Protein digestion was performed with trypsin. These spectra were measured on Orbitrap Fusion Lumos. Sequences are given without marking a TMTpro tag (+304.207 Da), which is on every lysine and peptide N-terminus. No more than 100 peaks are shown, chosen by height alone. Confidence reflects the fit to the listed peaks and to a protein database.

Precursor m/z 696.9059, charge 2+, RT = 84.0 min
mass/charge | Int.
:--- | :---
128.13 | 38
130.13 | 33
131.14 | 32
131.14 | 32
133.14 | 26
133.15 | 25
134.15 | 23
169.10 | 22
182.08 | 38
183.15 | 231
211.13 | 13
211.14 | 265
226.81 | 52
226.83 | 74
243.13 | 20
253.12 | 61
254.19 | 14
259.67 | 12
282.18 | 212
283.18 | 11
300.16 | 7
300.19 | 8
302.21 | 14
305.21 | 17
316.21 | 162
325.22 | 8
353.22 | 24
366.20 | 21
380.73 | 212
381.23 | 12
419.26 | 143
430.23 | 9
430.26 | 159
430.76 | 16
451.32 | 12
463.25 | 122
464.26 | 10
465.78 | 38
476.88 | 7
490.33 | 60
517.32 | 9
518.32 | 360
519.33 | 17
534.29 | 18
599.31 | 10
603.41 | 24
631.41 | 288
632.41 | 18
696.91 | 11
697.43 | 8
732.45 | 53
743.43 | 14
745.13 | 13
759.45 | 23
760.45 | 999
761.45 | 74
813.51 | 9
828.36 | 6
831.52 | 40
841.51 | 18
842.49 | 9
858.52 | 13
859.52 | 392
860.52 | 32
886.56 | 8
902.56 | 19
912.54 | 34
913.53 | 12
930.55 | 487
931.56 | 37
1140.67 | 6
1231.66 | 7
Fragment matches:
tag reporter	128.13
tag reporter	130.13
tag reporter	131.14
tag reporter	131.14
tag reporter	133.14
tag reporter	133.15
tag reporter	134.15
internal AP	169.10
y1	182.08
internal PL-CO	183.15
internal PL	211.14
internal IE	243.13
y2	253.12
internal APL	282.18
internal APL isotope	283.18
internal EVA	300.16
intact tag	305.21
internal APLA	353.22
y3	366.20
b1	419.26
y4	463.25
y4 isotope	464.26
a2	490.33
b2	518.32
b2 isotope	519.33
y5	534.29
a3	603.41
b3	631.41
b3 isotope	632.41
precursor^2+	696.91
a4	732.45
b4-NH3	743.43
b4	760.45
b4 isotope	761.45
a5	831.52
b5-H2O	841.51
b5-NH3	842.49
b5	859.52
b5 isotope	860.52
a6	902.56
b6-H2O	912.54
b6	930.55
b6 isotope	931.56
First choice: NVIEVAPLAY (0.99)
Elemental formula: C59[13C]7H106N12[15N]2O18; Calculated mass: 1391.7985 Da; Precursor error: -0.9 ppm; Measured neutral mass: 1391.797 Da